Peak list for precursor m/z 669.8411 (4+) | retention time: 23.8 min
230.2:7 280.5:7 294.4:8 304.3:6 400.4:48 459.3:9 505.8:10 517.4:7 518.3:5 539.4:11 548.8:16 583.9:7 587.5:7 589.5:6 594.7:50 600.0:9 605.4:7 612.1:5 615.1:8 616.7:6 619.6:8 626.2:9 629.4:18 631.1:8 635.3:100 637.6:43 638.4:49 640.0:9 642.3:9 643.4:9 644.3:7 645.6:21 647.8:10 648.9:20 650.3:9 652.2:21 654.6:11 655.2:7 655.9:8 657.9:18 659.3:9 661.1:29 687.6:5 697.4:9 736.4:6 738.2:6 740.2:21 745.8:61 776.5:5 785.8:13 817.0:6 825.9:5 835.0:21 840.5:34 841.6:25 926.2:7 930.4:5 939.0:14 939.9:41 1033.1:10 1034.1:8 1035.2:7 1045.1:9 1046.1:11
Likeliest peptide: [TMT6plex]-K[TMT6plex]PDSWDGNREPGPGHEHFR
Confidence in the match: 0.80
Peaks accounted for: y3 459.3; y3++ 230.2; y9++ 517.4; y13++ 745.8; y16++ 939.9; b1 587.5; b1++ 294.4; b3++ 400.4; b6++ 594.7; b9+++ 505.8; b10+++ 548.8; b15++ 1045.1; b16+++ 740.2; b18+++ 835.0; y2-H2O 304.3; y13-H2O++ 736.4; y18+++ or b15+++ 697.4

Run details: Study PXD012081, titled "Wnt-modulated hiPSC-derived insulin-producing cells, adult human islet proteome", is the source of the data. The biological source of the sample is Homo sapiens. Conditions of this sample: run type: fraction series; material: hiPSC-derived pancreatic endocrine cells and adult pancreatic islets (mixed in TMT pool); extract: basic pH reversed-phase peptide fraction. The sample was digested using trypsin. Acquisition details: instrument Orbitrap Fusion, fragmentation CID. Expect fragment mass errors of up to 0.5 m/z.